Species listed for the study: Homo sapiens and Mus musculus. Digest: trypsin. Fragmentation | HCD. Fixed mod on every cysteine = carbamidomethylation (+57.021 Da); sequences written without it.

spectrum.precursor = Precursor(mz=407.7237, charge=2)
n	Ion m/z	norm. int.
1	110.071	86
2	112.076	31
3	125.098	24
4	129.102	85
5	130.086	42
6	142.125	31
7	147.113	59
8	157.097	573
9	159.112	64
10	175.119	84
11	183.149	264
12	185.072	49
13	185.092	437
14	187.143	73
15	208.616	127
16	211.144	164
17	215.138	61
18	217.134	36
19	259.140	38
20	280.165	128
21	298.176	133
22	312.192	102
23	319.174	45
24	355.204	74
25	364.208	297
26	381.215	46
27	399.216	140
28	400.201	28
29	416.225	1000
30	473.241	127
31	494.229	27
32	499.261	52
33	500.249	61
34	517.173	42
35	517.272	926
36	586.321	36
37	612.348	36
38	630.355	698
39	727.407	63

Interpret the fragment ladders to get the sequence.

Given a precursor m/z of 407.7237 and a charge of 2+, the neutral mass equals 813.433 Da.

With water plus a proton (19.018) as the starting point, the y ladder from the C-terminus reads:
y1 175.119: +156.101 = R
y3 319.174: +144.055 = a gap that could be G + S
y4 416.225: +97.051 = P
y5 517.272: +101.047 = T
y6 630.355: +113.083 = L/I
y7 727.407: +97.052 = P
From the last y ion up to MH+: 87.03 = S

Start at 1.007 (a proton) and follow the b series from the N-terminus:
b2 185.092: +184.085 = a gap that could be P + S
b3 298.176: +113.084 = L/I

Putting the steps together: SPLTP[144.055 Da]R. This is not a full sequence. I and L are not distinguished.

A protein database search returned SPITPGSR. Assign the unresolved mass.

Gap 144.055 -> GS (144.053)
The whole peptide comes to 813.434 Da, against 813.433 measured.

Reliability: 0.99
Marked peaks: y4 416.225, y5 517.272, y6 630.355, a2 157.097, b2 185.092, y7²⁺ 364.208, int(PI-CO) 183.149, int(PI) 211.144, b3 298.176, b3-H2O 280.165, y4²⁺ 208.616, int(PIT) 312.192, y1 175.119, y7-H2O²⁺ 355.204, int(IT-CO) 187.143, y7 727.407, int(IT) 215.138, y5-NH3 500.249, y5-H2O 499.261, b4-H2O 381.215, y3 319.174, y5²⁺ 259.140, y6-H2O 612.348